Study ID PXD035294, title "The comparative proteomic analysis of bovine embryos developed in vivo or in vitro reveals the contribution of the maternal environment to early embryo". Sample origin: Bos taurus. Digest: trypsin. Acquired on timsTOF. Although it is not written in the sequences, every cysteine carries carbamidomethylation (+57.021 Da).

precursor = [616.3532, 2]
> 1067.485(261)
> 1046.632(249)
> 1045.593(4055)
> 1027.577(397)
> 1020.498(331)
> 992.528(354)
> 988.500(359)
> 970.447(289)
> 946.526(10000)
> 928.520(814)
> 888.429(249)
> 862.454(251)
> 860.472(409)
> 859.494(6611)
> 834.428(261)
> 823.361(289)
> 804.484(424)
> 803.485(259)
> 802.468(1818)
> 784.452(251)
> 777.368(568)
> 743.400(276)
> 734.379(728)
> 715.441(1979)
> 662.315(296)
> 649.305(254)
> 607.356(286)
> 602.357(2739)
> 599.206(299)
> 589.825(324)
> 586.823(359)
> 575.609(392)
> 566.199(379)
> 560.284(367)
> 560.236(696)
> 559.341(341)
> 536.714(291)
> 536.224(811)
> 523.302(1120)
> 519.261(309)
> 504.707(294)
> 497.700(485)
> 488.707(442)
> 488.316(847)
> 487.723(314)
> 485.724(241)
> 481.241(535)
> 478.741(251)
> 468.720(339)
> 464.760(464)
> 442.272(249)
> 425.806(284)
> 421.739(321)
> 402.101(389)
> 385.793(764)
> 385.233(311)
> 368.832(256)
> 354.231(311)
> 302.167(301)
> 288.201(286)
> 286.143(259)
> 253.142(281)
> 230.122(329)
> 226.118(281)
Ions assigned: {"y2": 288.20, "y8-NH3++": 421.74, "y9-H2O++": 464.76, "y4": 488.32, "y10++": 523.30, "y5": 602.36, "y6": 715.44, "y7": 802.47, "y8": 859.49, "y9-H2O": 928.52, "y9": 946.53, "y10-H2O": 1027.58, "y10": 1045.59}
Potential peptides:
#1 SVVSGSINTVLR: 99%
Formula: C52H94N16O18 | Monoisotopic mass: 1230.6932 Da | Error: -1.1 ppm | Intensity explained: 63% | Bonds covered: 8 of 11 | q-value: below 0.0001 | Precursor neutral mass: 1230.692 Da | Order not shown by the fragments: S1-V2, T9-V10, L11-R12